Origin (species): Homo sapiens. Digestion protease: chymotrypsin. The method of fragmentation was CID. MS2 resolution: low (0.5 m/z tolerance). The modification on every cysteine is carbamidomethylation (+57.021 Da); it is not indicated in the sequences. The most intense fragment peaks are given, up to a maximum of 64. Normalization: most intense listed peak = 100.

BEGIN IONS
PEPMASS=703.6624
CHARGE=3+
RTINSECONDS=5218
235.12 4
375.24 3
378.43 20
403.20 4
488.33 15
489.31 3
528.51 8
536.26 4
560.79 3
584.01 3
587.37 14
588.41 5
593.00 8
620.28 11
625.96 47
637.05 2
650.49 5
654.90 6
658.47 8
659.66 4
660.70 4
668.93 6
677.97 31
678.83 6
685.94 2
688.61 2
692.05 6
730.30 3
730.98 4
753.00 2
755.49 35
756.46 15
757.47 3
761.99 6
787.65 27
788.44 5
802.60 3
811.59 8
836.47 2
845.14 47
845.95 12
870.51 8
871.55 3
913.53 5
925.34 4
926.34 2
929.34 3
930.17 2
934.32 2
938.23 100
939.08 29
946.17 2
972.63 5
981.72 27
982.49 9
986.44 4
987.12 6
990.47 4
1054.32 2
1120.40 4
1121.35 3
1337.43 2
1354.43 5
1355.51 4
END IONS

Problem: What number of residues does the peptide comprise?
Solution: 18 residues in total.

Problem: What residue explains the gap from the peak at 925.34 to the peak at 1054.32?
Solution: The spacing of 128.98 matches glutamate (E), whose residue mass is 129.04.

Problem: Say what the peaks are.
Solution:
375.24	y3+
488.33	y4+
587.37	y5+
658.47	y6+
755.49	y7+
378.43	y7++
870.51	y8+
528.51	y10++
593.00	y11++
650.49	y12++
730.30	y13++
787.65	y14++
845.14	y15++
938.23	y16++
625.96	y16+++
981.72	y17++
235.12	b2+
536.26	b4+
925.34	b7+
1054.32	b8+
620.28	b10++
1354.43	b11+
677.97	b11++
761.99	b13++
811.59	b14++
946.17	b16++
403.20	b3-H2O+
489.31	y4+ isotope
588.41	y5+ isotope
756.46	y7+ isotope
871.55	y8+ isotope
926.34	b7+ isotope
1355.51	b11+ isotope

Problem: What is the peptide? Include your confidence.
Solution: FSWDNCDEGKDPAVIRSL - 99%